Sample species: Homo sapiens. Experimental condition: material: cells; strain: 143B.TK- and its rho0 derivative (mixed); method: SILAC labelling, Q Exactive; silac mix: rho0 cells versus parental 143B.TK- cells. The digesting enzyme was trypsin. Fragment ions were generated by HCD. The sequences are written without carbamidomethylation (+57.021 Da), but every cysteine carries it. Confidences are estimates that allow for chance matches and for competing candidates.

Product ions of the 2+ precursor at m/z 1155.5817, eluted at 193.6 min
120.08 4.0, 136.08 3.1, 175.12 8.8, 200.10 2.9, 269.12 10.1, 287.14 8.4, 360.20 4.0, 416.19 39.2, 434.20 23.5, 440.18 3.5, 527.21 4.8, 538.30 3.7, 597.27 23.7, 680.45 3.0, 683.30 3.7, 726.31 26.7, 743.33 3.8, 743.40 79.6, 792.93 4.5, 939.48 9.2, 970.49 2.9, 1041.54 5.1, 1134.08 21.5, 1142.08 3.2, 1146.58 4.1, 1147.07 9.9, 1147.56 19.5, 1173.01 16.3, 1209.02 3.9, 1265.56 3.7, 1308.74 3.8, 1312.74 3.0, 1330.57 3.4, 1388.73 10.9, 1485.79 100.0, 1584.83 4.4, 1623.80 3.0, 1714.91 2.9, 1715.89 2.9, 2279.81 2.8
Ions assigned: y1 +R 175.12, y4 +TVY 538.30, y9 1041.54, y12 +PHL 1388.73, y13 +P 1485.79, y13++ 743.40, y14++ +V 792.93, b2 +[Carbamyl]-GV 200.10, b3 +S 287.14, b4 +F 434.20, b5 +Y 597.27, b6 +E 726.31, b3-H2O 269.12, b4-H2O 416.19, prec-H2O++ 1146.58, prec-NH3++ 1147.07, FYE internal 440.18, SFYE internal 527.21, imm F 120.08, imm Y 136.08, prec-NH3++ 13C 1147.56
Suggested sequence: [Carbamyl]-GVSFYEVPPHLFAVADTVYR (98%)
Mods: carbamylation on the N-terminus
Elemental formula: C109H156N26O30
Calculated monoisotopic mass: 2309.1481 Da
Mass error: +0.3 ppm
Matched intensity: 80%
Protein: Unconventional myosin-Ic (MYO1C, O00159)
Position in protein: 106-125
Taxon: Homo sapiens
Neutral mass: 2309.149 Da
Residues the ladder does not order: G1-V2, P9-L11, F12-D16, T17-Y19